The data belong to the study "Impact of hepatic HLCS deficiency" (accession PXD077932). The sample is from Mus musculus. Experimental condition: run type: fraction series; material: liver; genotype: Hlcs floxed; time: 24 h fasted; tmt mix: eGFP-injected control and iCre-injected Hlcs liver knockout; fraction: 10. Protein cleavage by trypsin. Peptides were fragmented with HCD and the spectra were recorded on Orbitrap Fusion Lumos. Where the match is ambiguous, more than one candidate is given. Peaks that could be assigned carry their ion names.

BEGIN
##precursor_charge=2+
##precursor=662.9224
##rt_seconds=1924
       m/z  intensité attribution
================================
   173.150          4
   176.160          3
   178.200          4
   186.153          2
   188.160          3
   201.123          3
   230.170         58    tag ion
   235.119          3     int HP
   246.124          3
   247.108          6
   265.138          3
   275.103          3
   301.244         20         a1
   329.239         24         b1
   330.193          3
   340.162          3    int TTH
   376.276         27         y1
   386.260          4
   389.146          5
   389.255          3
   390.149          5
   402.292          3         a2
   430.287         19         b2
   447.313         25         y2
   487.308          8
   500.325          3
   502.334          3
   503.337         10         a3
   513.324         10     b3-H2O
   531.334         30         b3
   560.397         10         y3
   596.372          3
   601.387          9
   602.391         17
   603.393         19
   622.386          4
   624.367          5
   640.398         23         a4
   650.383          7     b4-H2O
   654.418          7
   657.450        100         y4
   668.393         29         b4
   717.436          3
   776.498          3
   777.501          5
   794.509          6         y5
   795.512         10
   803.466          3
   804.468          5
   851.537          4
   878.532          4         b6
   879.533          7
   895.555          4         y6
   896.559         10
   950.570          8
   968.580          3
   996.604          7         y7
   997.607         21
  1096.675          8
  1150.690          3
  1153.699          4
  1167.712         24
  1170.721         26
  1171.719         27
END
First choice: [+229.1629]-VTTHPLAK[+229.1629], probability 99%
PTMs: a TMT 6/10/11-plex tag on the N-terminus and a TMT 6/10/11-plex tag on K8; Formula: C55[13C]8H107N13[15N]2O15; Calculated mass: 1323.8280 Da; Mass error: +1.7 ppm; Bond coverage: 7 of 7; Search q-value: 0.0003; Source protein: Parkinson disease protein 7 homolog (Park7, Q99LX0); Location: 123-130; Organism: Mus musculus; Neutral mass: 1323.830 Da; Order taken from the database: none